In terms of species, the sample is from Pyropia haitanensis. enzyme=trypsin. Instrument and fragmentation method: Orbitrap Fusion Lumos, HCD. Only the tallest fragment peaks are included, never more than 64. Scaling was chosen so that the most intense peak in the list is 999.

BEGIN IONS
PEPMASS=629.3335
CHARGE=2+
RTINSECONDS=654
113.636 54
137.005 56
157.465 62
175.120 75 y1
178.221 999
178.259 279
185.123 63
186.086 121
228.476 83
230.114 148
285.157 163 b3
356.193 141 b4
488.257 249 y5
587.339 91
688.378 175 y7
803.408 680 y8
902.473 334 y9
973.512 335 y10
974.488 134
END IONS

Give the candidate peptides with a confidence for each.
VGQAVDTVGQAGR
Posterior probability: 0.99